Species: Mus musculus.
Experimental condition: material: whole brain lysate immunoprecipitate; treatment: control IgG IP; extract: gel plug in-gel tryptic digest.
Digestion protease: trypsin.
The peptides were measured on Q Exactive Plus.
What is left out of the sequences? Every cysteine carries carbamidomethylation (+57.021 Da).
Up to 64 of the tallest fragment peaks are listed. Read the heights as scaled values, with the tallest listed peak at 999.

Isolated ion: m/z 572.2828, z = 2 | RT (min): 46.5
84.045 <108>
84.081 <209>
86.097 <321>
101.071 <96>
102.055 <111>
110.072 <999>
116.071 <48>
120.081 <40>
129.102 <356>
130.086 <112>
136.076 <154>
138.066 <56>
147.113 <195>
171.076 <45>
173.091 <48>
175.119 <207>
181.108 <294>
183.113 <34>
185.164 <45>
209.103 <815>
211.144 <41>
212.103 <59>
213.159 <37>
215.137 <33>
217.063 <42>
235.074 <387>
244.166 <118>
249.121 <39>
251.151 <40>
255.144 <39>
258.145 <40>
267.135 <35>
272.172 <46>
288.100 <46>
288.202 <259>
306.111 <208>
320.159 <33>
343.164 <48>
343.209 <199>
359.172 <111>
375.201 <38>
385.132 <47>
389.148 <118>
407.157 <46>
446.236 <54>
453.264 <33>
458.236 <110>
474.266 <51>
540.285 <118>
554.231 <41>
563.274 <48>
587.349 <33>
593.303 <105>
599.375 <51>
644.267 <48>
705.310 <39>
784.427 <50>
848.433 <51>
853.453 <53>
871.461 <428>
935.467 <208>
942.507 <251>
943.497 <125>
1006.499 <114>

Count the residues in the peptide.
It contains 10 residues.

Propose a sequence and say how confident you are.
1. HASNM(ox)LGELR (confident, 99%)

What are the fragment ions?
ion	m/z
immonium H	110.07
b2	209.10
y8-CH4SO	871.46
immonium L/I	86.10
a2	181.11
y2	288.20
y8	935.47
y1	175.12
precursor-CH4SO^2	540.29
y9	1006.50
immonium E	102.06
immonium E-H2O	84.05
y4	474.27
y7	848.43
y7-CH4SO	784.43
precursor-H2O^2	563.27
y5	587.35

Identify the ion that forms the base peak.
What appears at m/z 110.072 is immonium H, namely the immonium ion of histidine.

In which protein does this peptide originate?
Vacuolar protein sorting-associated protein 35 (Vps35, Q9EQH3), residues 45 to 54.